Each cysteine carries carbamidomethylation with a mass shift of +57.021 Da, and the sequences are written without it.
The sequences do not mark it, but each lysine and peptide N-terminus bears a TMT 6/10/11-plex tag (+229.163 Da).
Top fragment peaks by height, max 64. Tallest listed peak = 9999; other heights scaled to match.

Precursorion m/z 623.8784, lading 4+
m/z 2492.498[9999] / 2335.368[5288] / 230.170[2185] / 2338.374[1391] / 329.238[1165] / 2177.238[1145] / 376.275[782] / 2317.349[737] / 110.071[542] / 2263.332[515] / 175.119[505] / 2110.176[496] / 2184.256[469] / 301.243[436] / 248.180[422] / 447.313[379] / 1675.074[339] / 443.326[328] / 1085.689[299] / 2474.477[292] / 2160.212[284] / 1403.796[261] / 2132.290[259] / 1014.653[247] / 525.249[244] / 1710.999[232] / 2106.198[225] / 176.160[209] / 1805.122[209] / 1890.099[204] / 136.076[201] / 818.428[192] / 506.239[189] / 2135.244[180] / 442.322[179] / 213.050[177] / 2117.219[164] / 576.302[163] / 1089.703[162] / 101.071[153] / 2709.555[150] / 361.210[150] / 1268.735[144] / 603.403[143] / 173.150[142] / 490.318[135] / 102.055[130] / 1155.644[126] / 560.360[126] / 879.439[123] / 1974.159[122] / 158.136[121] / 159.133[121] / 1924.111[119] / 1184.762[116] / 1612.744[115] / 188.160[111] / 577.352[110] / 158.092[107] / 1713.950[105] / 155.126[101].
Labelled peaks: Q immonium = 101.071; E immonium = 102.055; tag ion = 230.170; b(1) = 361.210; y(1) = 376.275; y(2) = 490.318; b(3) = 576.302; y(3) = 603.403; b(5) = 818.428; y(5) = 1089.703; b(8) = 1403.796; y(8) = 1675.074; b(10) = 1890.099; b(12) = 2117.219; y(12) = 2132.290; precursor = 2492.498
What it could be:
1. MSQLEVKEKELNK | 0.90
Modified residues: only the fixed ones; Molecular formula: C99[13C]16H198N22[15N]4O31S; Calculated mass: 2491.4855 Da; Error: -0.4 ppm; Source protein: Desmoplakin (DSP, P15924); Residues: 316-328; Taxon: Homo sapiens; Precursor neutral mass: 2491.484 Da; Order taken from the database: S2-Q3, L4-E5, V6-E8, K9-E10

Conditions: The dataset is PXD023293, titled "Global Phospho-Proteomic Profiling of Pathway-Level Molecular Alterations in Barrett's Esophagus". Species of origin: Homo sapiens. Sample details: material: esophageal biopsy; multiplexed: Barrett's esophagus, paired adjacent normal and non-Barrett's control biopsies. Proteolytic enzyme: trypsin. Spectra were acquired on Q Exactive HF-X. The software merged each recognised isotope cluster into one peak at charge 1.